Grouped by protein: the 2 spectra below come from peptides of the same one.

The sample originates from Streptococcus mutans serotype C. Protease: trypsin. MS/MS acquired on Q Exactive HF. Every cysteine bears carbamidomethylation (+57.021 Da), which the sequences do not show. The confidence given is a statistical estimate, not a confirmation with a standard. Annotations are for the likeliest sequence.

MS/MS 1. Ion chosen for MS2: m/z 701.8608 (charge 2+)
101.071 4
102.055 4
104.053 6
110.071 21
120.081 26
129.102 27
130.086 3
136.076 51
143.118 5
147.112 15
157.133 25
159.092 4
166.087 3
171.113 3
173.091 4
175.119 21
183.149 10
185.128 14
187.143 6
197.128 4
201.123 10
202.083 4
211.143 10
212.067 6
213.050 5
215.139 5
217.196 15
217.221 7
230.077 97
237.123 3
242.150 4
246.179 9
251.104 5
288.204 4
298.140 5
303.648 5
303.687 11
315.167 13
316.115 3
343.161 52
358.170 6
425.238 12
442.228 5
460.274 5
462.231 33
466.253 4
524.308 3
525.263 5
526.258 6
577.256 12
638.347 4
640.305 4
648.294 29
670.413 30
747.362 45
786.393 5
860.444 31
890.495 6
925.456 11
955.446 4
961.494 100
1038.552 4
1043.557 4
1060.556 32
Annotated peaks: 175.119 = y1; 462.231 = y4; 577.256 = y5; 648.294 = y6; 747.362 = y7; 860.444 = y8; 961.494 = y9; 1060.556 = y10; 230.077 = b2; 343.161 = b3; 442.228 = b4; 358.170 = y3-NH3; 212.067 = b2-H2O; 213.050 = b2-NH3; 525.263 = b5-H2O; 638.347 = b6-H2O; 202.083 = a2; 315.167 = a3; 143.118 = VA-CO internal; 171.113 = VA internal; 187.143 = TI-CO internal; 197.128 = TI-H2O internal; 201.123 = VT internal; 215.139 = TI internal; 102.055 = imm. E
Sequence: DNLVTIVADSAER (99%)

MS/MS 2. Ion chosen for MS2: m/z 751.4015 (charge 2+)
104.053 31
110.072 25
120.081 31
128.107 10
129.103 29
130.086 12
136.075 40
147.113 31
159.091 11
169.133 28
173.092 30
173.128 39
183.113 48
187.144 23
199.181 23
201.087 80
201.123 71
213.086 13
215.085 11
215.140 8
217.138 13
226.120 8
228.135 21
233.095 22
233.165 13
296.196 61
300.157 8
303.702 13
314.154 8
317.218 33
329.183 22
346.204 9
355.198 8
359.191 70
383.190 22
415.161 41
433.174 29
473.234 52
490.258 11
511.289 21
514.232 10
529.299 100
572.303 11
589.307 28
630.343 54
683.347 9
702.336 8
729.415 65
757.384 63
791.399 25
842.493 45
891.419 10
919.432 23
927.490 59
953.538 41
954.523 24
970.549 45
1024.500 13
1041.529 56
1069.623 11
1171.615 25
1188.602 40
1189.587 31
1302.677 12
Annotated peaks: 147.113 = y1; 317.218 = y3; 529.299 = y5; 630.343 = y6; 729.415 = y7; 842.493 = y8; 970.549 = y9; 1069.623 = y10; 201.087 = b2; 433.174 = b4; 129.103 = y1-H2O; 130.086 = y1-NH3; 511.289 = y5-H2O; 953.538 = y9-NH3; 415.161 = b4-H2O; 514.232 = b5-H2O; 173.092 = a2; 329.183 = TVQ internal; 383.190 = PDGL internal; 104.053 = imm. M
Sequence: AEMTVQIVTPDGLK (99%)

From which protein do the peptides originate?
ATP synthase epsilon chain (atpC, P95790).

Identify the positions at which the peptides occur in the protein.
AEMTVQIVTPDGLK (2-15), DNLVTIVADSAER (75-87).

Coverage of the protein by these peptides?
27 of 138 residues covered (20%).